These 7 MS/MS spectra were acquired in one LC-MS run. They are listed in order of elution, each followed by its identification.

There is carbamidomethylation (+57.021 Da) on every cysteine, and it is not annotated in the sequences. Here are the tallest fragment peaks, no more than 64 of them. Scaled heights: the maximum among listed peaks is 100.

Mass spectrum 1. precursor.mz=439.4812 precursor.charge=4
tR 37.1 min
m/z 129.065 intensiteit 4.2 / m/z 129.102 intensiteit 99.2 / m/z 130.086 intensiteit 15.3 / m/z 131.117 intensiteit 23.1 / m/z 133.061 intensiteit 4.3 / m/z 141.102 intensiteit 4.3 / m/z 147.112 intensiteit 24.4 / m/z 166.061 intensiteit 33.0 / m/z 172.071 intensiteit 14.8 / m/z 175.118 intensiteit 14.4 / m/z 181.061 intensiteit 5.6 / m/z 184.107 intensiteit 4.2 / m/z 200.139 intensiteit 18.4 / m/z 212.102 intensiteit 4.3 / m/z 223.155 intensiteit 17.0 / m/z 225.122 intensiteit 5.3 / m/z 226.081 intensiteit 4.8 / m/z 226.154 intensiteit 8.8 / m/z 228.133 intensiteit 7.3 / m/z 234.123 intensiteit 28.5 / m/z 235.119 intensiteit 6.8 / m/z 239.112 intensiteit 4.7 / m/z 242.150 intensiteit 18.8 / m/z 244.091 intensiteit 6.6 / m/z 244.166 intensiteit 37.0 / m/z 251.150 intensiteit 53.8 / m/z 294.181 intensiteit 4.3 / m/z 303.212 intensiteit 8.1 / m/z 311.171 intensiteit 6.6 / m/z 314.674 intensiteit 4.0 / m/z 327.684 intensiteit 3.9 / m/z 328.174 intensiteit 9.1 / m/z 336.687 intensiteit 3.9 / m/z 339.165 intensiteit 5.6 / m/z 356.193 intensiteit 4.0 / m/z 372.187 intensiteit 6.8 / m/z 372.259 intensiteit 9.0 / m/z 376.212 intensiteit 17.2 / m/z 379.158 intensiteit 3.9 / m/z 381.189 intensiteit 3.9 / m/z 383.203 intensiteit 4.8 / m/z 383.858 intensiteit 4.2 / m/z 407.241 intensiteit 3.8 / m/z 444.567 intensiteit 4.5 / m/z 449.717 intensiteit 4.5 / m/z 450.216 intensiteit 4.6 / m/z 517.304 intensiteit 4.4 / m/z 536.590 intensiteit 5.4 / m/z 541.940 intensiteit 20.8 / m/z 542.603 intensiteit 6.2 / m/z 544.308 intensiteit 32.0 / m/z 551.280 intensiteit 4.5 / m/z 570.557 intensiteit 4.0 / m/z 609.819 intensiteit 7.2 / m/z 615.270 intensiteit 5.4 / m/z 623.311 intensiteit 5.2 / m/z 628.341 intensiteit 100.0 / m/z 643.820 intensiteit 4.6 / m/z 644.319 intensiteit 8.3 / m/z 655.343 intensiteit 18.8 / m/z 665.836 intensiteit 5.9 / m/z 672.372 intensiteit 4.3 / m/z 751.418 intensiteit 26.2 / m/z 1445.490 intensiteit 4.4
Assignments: 129.102 y(1)-H2O, 130.086 y(1)-NH3, 147.112 y(1), 225.122 b(2)-NH3, 226.154 y(2)-H2O, 242.150 b(2), 244.166 y(2), 327.684 y(6)-H2O(2+), 328.174 y(6)-NH3(2+), 336.687 y(6)(2+), 339.165 b(3)-NH3, 356.193 b(3), 372.187 KQD internal, 372.259 y(3), 449.717 y(8)-NH3(2+), 450.216 y(8)-NH3(2+) M+1, 544.308 y(5), 643.820 y(11)(2+), 655.343 y(6)-NH3, 672.372 y(6)
Assignment: LQNIKQDQDQGDKPK
Confidence: 99%
Bond coverage: 8 of 14 | Source protein: Small integral membrane protein 15 (TRIADDRAFT_60436, B3S875)

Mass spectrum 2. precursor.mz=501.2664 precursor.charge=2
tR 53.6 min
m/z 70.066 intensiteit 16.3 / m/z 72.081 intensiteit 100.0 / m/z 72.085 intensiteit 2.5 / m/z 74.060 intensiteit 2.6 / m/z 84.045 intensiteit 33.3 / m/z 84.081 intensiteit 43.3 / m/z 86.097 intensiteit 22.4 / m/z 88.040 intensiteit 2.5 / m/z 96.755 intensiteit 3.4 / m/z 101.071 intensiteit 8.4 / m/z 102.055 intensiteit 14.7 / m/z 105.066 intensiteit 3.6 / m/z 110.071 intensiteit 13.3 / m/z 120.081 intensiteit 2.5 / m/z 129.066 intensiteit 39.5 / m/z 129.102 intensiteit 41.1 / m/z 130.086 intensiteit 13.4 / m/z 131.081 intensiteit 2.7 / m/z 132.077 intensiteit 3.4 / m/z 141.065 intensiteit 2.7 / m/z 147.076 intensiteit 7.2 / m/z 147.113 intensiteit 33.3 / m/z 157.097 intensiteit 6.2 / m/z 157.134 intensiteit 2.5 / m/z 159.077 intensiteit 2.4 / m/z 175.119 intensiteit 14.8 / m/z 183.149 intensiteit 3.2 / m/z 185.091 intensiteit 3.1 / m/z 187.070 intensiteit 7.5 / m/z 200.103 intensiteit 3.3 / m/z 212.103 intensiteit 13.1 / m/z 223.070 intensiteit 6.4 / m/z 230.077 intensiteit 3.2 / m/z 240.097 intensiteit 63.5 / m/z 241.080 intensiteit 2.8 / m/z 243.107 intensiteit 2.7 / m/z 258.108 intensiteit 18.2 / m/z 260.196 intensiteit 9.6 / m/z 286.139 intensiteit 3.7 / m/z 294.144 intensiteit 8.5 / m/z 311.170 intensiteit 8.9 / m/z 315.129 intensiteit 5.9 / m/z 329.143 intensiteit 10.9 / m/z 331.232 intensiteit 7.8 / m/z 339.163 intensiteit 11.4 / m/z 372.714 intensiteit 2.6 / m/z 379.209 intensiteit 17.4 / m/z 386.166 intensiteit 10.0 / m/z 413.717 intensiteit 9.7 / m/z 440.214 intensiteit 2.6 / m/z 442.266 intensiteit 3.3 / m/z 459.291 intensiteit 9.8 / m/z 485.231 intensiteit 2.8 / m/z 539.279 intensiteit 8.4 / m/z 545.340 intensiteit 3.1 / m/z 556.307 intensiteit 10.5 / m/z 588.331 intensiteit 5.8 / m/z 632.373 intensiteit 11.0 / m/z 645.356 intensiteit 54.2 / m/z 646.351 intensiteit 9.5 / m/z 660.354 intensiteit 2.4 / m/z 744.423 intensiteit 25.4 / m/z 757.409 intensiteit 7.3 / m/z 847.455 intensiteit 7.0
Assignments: 72.081 immonium V, 84.045 immonium E-H2O, 84.081 immonium K-NH3, 86.097 immonium L/I, 101.071 immonium Q, 102.055 a(1), 129.102 y(1)-H2O, 130.086 y(1)-NH3, 147.113 y(1), 157.097 VG internal, 159.077 GE-CO internal, 187.070 GE internal, 200.103 QA internal, 240.097 b(2)-H2O, 241.080 b(2)-NH3, 258.108 b(2), 260.196 y(2), 286.139 VGE internal, 315.129 GEQ internal, 329.143 EQA internal, 331.232 y(3), 339.163 b(3)-H2O, 372.714 y(7)(2+), 386.166 GEQA internal, 442.266 y(4)-NH3, 459.291 y(4), 588.331 y(5), 645.356 y(6), 744.423 y(7)
Assignment: EQVGEQAIK
Confidence: 99%
Bond coverage: 7 of 8 | Source protein: Sarcosine dehydrogenase, mitochondrial (TRIADDRAFT_53512, B3RPF1)

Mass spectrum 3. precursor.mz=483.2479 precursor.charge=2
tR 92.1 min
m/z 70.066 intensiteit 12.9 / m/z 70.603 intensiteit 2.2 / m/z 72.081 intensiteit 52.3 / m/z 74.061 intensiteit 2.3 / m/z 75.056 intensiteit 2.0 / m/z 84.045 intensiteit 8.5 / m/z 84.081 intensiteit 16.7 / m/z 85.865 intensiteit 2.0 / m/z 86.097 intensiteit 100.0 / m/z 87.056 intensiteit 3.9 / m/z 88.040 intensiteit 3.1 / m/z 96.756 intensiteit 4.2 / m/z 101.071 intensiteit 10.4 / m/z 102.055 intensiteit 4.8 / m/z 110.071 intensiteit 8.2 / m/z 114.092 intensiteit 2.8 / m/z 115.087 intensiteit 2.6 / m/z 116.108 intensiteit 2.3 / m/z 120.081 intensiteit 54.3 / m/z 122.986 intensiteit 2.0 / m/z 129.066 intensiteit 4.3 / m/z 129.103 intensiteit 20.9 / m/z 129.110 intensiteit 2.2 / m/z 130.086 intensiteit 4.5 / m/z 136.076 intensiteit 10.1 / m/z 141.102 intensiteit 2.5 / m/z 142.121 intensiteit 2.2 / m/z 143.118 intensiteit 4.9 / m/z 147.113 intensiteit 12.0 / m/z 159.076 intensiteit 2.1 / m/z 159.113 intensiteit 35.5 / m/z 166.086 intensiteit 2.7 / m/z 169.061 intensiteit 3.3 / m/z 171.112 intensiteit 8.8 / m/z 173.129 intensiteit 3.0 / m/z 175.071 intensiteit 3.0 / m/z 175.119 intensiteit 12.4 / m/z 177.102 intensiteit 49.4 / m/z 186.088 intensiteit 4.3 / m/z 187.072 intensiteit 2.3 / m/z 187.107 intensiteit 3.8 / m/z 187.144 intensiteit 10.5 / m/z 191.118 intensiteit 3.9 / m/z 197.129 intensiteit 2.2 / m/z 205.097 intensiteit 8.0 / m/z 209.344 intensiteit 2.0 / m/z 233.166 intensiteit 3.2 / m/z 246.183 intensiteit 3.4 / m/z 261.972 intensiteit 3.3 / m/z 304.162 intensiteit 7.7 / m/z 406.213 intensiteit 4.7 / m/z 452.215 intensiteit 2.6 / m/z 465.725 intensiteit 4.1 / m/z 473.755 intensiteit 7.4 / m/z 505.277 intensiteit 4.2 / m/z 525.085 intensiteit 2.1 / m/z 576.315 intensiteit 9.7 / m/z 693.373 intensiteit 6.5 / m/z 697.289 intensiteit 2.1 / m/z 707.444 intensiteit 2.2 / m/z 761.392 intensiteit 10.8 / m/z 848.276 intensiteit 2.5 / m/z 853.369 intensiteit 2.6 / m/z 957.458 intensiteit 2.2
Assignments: 72.081 immonium V, 84.045 immonium Q-NH3, 84.081 immonium K-NH3, 101.071 immonium Q, 120.081 immonium F, 129.103 y(1)-H2O, 130.086 y(1)-NH3, 147.113 y(1), 177.102 a(2), 205.097 b(2), 246.183 y(2), 406.213 y(3), 505.277 y(4), 576.315 y(5), 761.392 y(7)
Assignment: GFGQAVCVK
Confidence: 99%
Bond coverage: 6 of 8 | Source protein: Sepiapterin reductase (TRIADDRAFT_58441, B3S2B2)

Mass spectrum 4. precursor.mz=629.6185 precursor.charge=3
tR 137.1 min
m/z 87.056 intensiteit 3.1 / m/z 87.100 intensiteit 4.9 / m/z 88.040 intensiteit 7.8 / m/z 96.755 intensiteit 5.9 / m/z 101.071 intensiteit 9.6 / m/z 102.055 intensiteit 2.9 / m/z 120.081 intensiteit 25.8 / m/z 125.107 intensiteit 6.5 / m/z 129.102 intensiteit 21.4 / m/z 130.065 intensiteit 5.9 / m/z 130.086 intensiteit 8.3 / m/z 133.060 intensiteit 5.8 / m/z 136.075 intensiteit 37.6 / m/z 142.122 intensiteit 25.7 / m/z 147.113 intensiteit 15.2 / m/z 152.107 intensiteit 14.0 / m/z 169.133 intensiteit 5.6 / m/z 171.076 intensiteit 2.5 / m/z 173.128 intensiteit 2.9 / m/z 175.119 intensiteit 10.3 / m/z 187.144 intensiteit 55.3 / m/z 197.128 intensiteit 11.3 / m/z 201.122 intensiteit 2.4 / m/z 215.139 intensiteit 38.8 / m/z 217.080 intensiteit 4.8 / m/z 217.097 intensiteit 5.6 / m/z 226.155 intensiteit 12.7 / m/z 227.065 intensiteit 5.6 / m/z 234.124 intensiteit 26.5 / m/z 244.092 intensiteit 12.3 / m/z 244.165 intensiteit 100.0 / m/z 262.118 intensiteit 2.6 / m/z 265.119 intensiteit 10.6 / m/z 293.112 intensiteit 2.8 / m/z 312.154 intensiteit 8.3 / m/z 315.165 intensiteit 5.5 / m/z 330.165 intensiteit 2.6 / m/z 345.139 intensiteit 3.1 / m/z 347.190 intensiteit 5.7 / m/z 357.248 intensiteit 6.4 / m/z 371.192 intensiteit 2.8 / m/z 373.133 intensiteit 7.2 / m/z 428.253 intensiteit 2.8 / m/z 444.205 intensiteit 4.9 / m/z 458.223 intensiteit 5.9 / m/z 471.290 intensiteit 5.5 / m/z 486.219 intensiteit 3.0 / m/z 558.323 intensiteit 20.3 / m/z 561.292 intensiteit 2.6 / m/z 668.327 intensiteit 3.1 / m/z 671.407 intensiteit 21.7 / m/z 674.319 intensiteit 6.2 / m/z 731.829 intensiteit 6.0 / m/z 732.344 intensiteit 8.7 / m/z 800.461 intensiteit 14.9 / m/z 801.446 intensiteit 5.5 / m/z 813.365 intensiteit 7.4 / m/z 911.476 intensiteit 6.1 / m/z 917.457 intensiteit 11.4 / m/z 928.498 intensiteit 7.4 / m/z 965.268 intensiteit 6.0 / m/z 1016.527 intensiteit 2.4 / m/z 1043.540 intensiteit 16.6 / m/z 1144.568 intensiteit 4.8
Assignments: 87.056 a(1), 88.040 immonium D, 102.055 immonium E, 120.081 immonium F, 136.075 immonium Y, 175.119 y(1), 234.124 a(2), 262.118 b(2), 444.205 KDEA internal, 674.319 y(12)(2+), 731.829 y(13)(2+), 732.344 y(6), 813.365 y(14)(2+), 917.457 y(8), 1016.527 y(9)
Assignment: NFYDSDEVGKDEAIER
Confidence: 90%
Bond coverage: 7 of 15 | Source protein: Uncharacterized protein (TRIADDRAFT_55172, B3RU65)
Probable co-eluting peptide: LTDQELSNIPK, 2+, precursor 629.34. Ions: 147.113 y(1), 215.139 b(2), 244.165 y(2), 330.165 b(3), 357.248 y(3), 458.223 b(4), 471.290 y(4), 558.323 y(5), 671.407 y(6), 928.498 y(8), 1144.568 y(10)

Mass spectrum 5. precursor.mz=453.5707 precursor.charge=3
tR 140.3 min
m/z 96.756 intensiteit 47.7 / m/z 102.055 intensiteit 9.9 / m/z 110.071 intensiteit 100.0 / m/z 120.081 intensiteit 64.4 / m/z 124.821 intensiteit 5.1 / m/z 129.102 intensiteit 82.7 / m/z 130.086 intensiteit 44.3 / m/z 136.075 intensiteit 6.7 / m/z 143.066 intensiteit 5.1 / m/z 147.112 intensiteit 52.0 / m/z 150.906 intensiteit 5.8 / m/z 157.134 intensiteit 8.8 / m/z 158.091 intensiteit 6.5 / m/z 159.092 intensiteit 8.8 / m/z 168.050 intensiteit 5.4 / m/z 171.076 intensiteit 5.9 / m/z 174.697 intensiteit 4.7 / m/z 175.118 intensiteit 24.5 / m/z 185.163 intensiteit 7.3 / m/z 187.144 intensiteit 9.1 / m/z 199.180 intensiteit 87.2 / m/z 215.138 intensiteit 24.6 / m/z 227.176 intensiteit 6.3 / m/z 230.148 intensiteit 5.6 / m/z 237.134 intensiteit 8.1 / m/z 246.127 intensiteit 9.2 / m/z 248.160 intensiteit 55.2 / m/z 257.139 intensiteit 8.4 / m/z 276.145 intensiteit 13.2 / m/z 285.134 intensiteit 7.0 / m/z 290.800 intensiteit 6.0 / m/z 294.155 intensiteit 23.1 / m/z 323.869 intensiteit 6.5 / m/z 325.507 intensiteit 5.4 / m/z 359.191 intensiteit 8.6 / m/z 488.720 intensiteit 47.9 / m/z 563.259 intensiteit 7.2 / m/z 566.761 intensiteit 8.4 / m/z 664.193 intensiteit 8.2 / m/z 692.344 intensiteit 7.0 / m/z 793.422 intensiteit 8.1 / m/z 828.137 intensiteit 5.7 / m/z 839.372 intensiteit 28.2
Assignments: 102.055 immonium E, 110.071 immonium H, 120.081 immonium F, 129.102 y(1)-H2O, 130.086 y(1)-NH3, 147.112 y(1), 199.180 a(2), 227.176 b(2), 230.148 y(2)-H2O, 237.134 VH internal, 248.160 y(2), 257.139 HF-CO internal, 285.134 HF internal, 294.155 GVH internal, 359.191 y(3)-H2O, 488.720 y(8)(2+), 563.259 y(5), 566.761 y(10)(2+), 839.372 y(7)
Assignment: IIGVHFEADETK
Confidence: 99%
Bond coverage: 6 of 11

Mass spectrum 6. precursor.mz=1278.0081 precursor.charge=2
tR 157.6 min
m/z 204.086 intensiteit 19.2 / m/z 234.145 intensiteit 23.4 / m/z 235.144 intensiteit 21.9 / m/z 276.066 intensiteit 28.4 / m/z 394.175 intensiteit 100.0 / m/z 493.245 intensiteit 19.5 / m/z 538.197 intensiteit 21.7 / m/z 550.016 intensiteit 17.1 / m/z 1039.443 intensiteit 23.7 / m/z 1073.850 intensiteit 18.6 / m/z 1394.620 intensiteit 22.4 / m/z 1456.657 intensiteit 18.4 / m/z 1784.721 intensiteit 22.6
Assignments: 234.145 y(2), 235.144 a(2), 276.066 CD internal, 394.175 y(3), 493.245 y(4), 538.197 b(4), 1039.443 y(9), 1394.620 y(13)
Assignment: YVCDYANDCGGLQDETNSVCSK
Confidence: 90%
Bond coverage: 6 of 21 | Source protein: MAM domain-containing protein (TRIADDRAFT_64188, B3S5U0)

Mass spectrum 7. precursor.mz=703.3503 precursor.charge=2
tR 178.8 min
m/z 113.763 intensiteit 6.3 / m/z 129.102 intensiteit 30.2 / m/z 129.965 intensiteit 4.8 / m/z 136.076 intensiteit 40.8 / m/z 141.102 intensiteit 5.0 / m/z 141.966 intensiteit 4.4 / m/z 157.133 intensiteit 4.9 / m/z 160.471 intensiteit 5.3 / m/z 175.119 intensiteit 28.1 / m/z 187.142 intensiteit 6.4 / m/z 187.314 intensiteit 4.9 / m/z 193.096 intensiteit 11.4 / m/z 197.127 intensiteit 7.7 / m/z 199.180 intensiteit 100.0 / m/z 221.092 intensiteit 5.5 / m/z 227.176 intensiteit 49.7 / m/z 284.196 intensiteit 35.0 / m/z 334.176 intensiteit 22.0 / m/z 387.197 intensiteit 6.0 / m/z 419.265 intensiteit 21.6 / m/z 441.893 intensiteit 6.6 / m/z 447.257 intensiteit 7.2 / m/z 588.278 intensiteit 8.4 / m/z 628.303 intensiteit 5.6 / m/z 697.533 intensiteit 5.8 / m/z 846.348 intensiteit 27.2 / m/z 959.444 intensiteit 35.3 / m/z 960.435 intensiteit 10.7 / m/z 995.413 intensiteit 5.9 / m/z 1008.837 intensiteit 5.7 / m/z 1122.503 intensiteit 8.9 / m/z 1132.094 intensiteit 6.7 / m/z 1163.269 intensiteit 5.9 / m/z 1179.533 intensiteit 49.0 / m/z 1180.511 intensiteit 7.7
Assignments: 136.076 immonium Y, 175.119 y(1), 193.096 GY-CO internal, 199.180 a(2), 221.092 GY internal, 227.176 b(2), 284.196 b(3), 334.176 LGY internal, 387.197 y(3), 419.265 a(4), 447.257 b(4), 588.278 y(5), 846.348 y(7), 959.444 y(8), 1122.503 y(9), 1179.533 y(10)
Assignment: LLGYLEENSPDR
Confidence: 99%
Bond coverage: 7 of 11 | Source protein: TCTP domain-containing protein (TRIADDRAFT_36985, B3RLY3)

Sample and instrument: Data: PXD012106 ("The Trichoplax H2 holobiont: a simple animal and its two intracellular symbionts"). The sample was prepared from Trichoplax sp. H2. Sample details: material: whole animals. The protease used was trypsin. Acquired on Q Exactive with HCD.